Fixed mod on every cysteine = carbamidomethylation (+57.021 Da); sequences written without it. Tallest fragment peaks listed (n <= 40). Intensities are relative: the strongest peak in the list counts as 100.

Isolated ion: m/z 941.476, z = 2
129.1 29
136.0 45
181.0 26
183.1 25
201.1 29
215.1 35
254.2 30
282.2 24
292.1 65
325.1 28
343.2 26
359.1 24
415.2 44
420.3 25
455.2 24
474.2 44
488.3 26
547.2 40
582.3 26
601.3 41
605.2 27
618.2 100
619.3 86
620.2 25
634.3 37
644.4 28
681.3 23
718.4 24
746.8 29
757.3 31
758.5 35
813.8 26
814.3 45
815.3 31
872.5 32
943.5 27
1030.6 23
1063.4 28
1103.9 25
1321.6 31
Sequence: LSASSDGSFSADLGIVEVK
How sure: 99%
Could also be: none close
Mods: none; Monoisotopic mass: 1880.9367 Da; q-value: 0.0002; Protein match: Uncharacterized protein (Tery_3933, Q10XR0); Residues: 170-188; Measured neutral mass: 1880.937 Da
Fragment matches:
  129.1 y1-H2O
  183.1 b2-H2O
  201.1 b2
  254.2 b3-H2O
  359.1 b4
  474.2 y4
  618.2 b7
  644.4 y6
  757.3 y7
  872.5 y8
  943.5 y9
  1030.6 y10
  1321.6 y13

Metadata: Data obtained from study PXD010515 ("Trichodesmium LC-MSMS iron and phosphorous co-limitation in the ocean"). The biological source of the sample is Trichodesmium erythraeum IMS101. Experimental condition: strain: IMS101. Digested with trypsin. Instrument | Orbitrap Fusion. Fragments were measured at unit resolution, so match them within 0.5 m/z.